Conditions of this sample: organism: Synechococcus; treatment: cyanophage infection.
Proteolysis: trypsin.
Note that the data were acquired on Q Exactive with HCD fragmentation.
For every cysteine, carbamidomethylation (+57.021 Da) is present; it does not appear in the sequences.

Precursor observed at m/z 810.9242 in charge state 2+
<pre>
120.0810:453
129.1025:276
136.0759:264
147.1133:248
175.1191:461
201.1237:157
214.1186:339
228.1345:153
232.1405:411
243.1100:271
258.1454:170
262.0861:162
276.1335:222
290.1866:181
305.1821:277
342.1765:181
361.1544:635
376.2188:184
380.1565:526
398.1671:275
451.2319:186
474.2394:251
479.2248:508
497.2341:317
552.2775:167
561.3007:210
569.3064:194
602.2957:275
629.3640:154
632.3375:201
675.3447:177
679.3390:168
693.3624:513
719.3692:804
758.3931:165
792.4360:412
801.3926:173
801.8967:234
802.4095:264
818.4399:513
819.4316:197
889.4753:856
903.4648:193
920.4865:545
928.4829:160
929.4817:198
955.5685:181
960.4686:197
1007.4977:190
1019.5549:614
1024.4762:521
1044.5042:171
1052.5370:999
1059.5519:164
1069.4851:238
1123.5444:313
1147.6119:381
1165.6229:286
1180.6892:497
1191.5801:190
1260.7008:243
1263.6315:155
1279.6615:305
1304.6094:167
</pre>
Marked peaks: 147.1133: y1, 305.1821: y3, 376.2188: y4, 693.3624: y7, 792.4360: y8, 920.4865: y9, 1019.5549: y10, 1147.6119: y11, 1260.7008: y12, 214.1186: b2, 361.1544: b3, 474.2394: b4, 602.2957: b5, 928.4829: b8, 129.1025: y1-H2O, 201.1237: y2-NH3, 629.3640: y7-CH4SO, 675.3447: y7-H2O, 903.4648: y9-NH3, 802.4095: precursor-NH3++
Best candidate: VNM(+15.99)LQVQVGM(+15.99)LASAK (99%)
Modified residues: oxidation on M3 and oxidation on M10 | Molecular formula: C68H121N19O22S2 | Monoisotopic mass: 1619.8375 Da | Mass error: -2.3 ppm | Intensity explained: 32% | Cleavages seen: 10 of 14 | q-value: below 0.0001 | Neutral mass: 1619.834 Da